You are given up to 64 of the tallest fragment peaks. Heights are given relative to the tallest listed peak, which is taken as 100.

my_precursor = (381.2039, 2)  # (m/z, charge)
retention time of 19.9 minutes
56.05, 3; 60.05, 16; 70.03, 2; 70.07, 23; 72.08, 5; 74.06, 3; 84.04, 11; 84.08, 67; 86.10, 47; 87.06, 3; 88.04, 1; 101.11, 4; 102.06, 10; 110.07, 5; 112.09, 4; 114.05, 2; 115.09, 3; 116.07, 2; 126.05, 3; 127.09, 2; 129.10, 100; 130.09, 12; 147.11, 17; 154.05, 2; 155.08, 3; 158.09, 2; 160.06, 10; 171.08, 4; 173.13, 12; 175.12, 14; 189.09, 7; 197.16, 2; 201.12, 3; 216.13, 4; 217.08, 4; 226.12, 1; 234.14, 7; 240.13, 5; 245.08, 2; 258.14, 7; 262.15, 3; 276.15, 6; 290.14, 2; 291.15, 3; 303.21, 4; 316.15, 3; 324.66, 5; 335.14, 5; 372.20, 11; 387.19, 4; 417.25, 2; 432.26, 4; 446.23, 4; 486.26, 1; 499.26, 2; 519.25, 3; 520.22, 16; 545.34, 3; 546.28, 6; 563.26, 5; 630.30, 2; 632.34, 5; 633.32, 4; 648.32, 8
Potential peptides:
1. SLGDLEK (confidence 0.45)
2. SGLVEEK (confidence 0.10)
3. other (confidence 0.45)
The fragments do not clearly separate these candidates.
Neutral mass: 760.393 Da
Marked peaks, assuming the first: 60.05 -> a(1), 84.04 -> Imm-E-H2O, 84.08 -> Imm-K-NH3, 86.10 -> Imm-L/I, 88.04 -> Imm-D, 101.11 -> Imm-K, 102.06 -> Imm-E, 129.10 -> y(1)-H2O, 130.09 -> y(1)-NH3, 147.11 -> y(1), 173.13 -> a(2), 201.12 -> b(2), 240.13 -> b(3)-H2O, 258.14 -> b(3), 276.15 -> y(2), 486.26 -> b(5)

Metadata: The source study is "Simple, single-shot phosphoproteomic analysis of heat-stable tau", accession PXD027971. Species in the dataset: Macaca mulatta and Rattus norvegicus. Conditions of this sample: material: dorsolateral prefrontal cortex; time: 25.3 years of age; age group: aged; extract: heat-stable fraction, total lysate (unenriched). Digestion of the proteins employed trypsin. The data come from Q Exactive.